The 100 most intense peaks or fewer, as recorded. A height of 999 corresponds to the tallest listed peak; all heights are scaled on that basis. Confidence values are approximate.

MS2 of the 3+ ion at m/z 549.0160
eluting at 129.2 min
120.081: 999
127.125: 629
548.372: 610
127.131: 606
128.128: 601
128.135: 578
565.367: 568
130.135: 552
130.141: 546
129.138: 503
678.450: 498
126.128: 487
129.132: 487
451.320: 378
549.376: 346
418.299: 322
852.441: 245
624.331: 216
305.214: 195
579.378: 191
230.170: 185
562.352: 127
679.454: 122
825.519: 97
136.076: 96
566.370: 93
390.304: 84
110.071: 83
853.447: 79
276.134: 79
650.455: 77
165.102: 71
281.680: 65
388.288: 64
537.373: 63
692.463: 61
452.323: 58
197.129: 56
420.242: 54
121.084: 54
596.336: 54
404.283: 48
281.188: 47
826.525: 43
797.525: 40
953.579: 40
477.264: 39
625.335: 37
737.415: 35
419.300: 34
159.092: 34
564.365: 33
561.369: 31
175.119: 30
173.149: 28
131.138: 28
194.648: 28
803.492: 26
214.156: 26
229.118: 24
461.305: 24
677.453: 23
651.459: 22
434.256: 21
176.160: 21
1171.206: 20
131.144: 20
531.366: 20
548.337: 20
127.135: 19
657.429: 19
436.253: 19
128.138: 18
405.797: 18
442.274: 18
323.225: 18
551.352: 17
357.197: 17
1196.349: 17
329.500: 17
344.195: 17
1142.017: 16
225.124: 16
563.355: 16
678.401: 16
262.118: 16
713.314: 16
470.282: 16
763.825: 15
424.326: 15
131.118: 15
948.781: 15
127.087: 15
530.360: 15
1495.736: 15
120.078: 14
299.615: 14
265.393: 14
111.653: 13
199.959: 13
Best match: [TMTpro]-LFLFQIQK[TMTpro]
Confidence in the match: 99%
Also possible: none close
PTMs: a TMTpro tag on the N-terminus and a TMTpro tag on K8; Theoretical neutral mass: 1644.0260 Da; Precursor error: +0.1 ppm; Explained intensity: 75%; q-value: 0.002; Protein: Zinc finger TRAF-type-containing protein 1 (ZFTRAF1, P0DTL6); Location: 397-404; Observed mass: 1644.026 Da
Ions assigned: 120.081 imm F, 121.084 imm F isotope, 126.128 reporter, 127.125 reporter, 127.131 reporter, 127.135 reporter, 128.128 reporter, 128.135 reporter, 128.138 reporter, 129.132 reporter, 129.138 reporter, 130.135 reporter, 130.141 reporter, 131.138 reporter, 131.144 reporter, 276.134 internal-FQ, 281.680 y2-NH3²⁺, 305.214 tag ion, 390.304 a1, 418.299 b1, 419.300 b1 isotope, 451.320 y1, 452.323 y1 isotope, 537.373 a2, 561.369 y2-H2O, 562.352 y2-NH3, 563.355 y2-NH3 isotope, 565.367 b2, 566.370 b2 isotope, 579.378 y2, 650.455 a3, 651.459 a3 isotope, 678.450 b3, 679.454 b3 isotope, 692.463 y3, 797.525 a4, 803.492 y4-NH3, 825.519 b4, 826.525 b4 isotope, 953.579 b5

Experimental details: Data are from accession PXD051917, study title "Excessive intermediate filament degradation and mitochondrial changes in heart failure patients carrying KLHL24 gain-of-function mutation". The sample material stems from Homo sapiens. Protease used: trypsin. Run on Orbitrap Exploris 480, fragmented with HCD.